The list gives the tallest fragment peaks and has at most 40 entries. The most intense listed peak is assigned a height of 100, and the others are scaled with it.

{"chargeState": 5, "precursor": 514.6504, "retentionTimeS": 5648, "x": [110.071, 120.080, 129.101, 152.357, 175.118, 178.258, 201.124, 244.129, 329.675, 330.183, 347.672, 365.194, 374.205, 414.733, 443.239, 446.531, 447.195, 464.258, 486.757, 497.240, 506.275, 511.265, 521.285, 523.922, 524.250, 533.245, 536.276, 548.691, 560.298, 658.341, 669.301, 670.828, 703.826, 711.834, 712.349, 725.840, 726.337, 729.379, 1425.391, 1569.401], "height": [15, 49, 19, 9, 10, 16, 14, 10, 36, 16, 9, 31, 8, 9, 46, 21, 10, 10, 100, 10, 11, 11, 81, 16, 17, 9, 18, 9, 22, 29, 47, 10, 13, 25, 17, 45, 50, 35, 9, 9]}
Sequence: LKDNHATYQLDLFSGVAHGFAAR, carrying a calcium ion in place of two protons (+37.947 Da) at an undetermined site (40%)
Measured neutral mass: 2568.216 Da
Peak assignments:
- y1, 175.12
- y4, 464.26
- y5, 521.29
- y6, 658.34
- y6²⁺, 329.68
- y7, 729.38
- y7²⁺, 365.19
- y8²⁺, 414.73
- y9²⁺, 443.24
- y10²⁺, 486.76
- y11²⁺, 560.30
- b11²⁺, 669.30
- b11³⁺, 446.53
- b12²⁺, 725.84
- b13³⁺, 533.25
- y7-NH3, 712.35
- int(SGV), 244.13
- immonium H, 110.07
- immonium F, 120.08
- b12²⁺ isotope, 726.34

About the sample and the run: Conditions of this sample: organism: Saccharomyces cerevisiae. For digestion, trypsin was used. Fragmentation method: HCD.